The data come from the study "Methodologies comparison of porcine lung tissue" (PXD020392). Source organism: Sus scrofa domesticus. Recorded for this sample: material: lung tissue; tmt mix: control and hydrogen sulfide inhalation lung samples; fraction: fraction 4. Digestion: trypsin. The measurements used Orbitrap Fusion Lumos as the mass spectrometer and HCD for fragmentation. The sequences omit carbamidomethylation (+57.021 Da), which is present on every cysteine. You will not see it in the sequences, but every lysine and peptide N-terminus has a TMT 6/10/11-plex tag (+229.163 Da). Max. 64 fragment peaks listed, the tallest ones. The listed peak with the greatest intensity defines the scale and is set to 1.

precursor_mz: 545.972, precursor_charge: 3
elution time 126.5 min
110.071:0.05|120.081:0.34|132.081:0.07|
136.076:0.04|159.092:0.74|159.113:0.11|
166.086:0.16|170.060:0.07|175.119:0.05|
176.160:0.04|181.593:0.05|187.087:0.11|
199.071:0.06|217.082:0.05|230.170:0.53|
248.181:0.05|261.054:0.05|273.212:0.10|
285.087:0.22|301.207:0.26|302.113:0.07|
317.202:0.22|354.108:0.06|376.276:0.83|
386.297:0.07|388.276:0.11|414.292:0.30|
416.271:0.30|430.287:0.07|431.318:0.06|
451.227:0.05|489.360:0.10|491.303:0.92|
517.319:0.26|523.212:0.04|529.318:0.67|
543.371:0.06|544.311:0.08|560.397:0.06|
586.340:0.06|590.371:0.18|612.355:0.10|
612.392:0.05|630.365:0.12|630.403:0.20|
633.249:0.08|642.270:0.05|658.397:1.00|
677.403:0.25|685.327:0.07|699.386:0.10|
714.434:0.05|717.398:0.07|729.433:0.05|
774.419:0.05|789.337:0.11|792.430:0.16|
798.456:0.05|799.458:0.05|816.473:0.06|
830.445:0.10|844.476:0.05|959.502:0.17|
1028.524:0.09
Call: SVEIWDSVDK [secure]
Modified residues: only the fixed ones; Intensity explained: 57%; Cleavages seen: 8 of 9; Peptide ends: one end was not made by the enzyme; Order not shown by the fragments: E3-I4
Fragment annotation:
658.397: b4
491.303: y2
376.276: y1
159.092: imm(W)
230.170: whole tag
416.271: b2
517.319: a3
677.403: y4
317.202: b1
630.403: a4
590.371: y3
959.502: b6
792.430: y5
388.276: a2
1028.524: b7-H2O
302.113: int(WD)
844.476: b5
774.419: y5-H2O